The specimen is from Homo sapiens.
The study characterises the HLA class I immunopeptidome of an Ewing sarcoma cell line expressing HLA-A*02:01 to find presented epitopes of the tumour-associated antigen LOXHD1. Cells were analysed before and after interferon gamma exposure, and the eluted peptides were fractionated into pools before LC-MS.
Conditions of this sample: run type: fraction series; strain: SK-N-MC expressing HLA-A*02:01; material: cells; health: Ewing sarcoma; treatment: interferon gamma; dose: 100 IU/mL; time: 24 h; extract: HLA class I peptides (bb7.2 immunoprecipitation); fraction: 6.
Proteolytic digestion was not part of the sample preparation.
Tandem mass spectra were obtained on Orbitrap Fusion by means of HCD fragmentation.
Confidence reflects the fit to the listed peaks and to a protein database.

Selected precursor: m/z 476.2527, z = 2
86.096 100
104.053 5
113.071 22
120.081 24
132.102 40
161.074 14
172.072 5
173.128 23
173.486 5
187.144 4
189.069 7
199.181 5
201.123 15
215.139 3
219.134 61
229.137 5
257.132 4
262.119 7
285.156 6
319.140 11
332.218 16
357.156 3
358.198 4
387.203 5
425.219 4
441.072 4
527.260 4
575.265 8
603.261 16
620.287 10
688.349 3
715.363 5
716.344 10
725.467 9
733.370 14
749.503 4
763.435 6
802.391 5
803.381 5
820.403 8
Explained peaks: immonium L/I 86.10, y2 219.13, y1 132.10, immonium F 120.08, b6-17 603.26, y3 332.22, y2-18 201.12, b7 733.37, a2 161.07, internal FNG 319.14, b7-17 716.34, b6 620.29, b8 820.40, internal FN 262.12, b2 189.07, internal NGI 285.16, y7 763.44, immonium M 104.05, internal NG 172.07, b8-17 803.38, b8-18 802.39, b7-18 715.36
Matches: {"GMFNGIISI": "confident, 99%"}
Error: +1.4 ppm | Bonds covered: 4 of 8 | Source protein: Intraflagellar transport protein 122 homolog (IFT122, Q9HBG6) | Observed mass: 950.491 Da | Stretches of unproven order: G1-M2, F3-I6